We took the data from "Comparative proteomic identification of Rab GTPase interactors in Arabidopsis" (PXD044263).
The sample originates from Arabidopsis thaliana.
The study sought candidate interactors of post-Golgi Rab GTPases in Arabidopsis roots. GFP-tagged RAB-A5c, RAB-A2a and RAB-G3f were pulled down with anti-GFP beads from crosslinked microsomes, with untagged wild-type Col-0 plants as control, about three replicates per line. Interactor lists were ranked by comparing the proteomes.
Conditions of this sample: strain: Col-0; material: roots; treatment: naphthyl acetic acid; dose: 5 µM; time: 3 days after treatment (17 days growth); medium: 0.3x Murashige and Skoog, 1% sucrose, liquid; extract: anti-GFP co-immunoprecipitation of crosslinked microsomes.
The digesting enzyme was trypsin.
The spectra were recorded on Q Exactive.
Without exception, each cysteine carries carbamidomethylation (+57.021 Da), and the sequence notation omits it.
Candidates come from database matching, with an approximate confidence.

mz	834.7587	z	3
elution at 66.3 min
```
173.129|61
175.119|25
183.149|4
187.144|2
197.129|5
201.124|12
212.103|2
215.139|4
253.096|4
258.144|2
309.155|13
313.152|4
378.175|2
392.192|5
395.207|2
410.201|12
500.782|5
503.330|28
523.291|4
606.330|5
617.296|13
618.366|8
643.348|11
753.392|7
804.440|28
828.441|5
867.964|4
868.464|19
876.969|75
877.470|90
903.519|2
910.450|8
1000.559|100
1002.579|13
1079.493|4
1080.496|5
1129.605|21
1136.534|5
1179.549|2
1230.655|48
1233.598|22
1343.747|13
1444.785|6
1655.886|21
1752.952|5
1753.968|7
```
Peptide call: SIGGSGFGSPPNTLTEPVWDTVKR
Posterior probability: 99%
Theoretical neutral mass: 2501.2551 Da; Mass error: -0.3 ppm; Matched intensity: 83%; Source protein: Protein YIP4b (YIP4B, Q93VH1); Protein's organism: Arabidopsis thaliana; Precursor neutral mass: 2501.254 Da; Order not shown by the fragments: S1-I2, G4-S9, P11-N12, T21-K23
Assignments: {"1000.559": "y8", "877.470": "y15^2 isotope", "876.969": "y15^2", "173.129": "a2", "1230.655": "y10", "804.440": "y6", "503.330": "y4", "175.119": "y1", "1655.886": "y14", "1129.605": "y9", "868.464": "y15-17^2", "309.155": "PPN internal", "1343.747": "y11", "201.124": "b2", "618.366": "y5", "1753.968": "y15 isotope", "1444.785": "y12", "197.129": "PV internal", "828.441": "y14^2", "1752.952": "y15", "500.782": "y8^2", "523.291": "PPNTL internal", "313.152": "PNT internal", "215.139": "TL internal", "867.964": "y15-18^2", "903.519": "y7", "212.103": "PN internal", "187.144": "TL-28 internal", "258.144": "b3"}